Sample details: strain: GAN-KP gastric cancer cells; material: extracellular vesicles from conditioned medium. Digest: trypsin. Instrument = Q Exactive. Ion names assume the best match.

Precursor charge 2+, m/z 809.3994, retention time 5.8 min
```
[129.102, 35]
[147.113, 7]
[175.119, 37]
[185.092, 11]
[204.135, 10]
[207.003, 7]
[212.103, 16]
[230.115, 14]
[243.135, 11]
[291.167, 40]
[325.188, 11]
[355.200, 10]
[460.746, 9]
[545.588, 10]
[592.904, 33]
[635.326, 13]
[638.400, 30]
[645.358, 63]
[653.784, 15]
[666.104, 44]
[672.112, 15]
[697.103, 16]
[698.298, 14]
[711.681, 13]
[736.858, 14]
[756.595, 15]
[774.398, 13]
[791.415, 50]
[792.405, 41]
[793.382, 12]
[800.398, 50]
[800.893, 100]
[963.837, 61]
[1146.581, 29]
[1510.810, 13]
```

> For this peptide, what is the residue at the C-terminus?
Lysine, symbol K.

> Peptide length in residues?
14 amino acid residues.

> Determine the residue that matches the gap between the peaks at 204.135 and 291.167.
Spacing 87.032 -> serine (S), residue mass 87.032.

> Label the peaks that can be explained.
y1 +K = 147.113 | y2 +G = 204.135 | y3 +S = 291.167 | y6 +PEK = 645.358 | y7 +E = 774.398 | y10 +EDK = 1146.581 | b2 +QT = 230.115 | y1-H2O = 129.102 | y13-NH3++ = 736.858 | b2-H2O = 212.103 | b3-H2O = 325.188 | b6-H2O = 698.298 | parent-H2O++ = 800.398 | parent-NH3++ = 800.893 | internal-IE = 243.135 | internal-KEP = 355.200

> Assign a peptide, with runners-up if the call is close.
QTIEEDKEPEKSGK
Conf.: 99%

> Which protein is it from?
Protein PALS1 (Pals1, Q9JLB2), residues 421 to 434.

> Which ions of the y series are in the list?
y1, y2, y3, y6, y7 and y10.

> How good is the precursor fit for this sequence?
Calculation gives m/z 809.4019, hence an error of -3.1 ppm.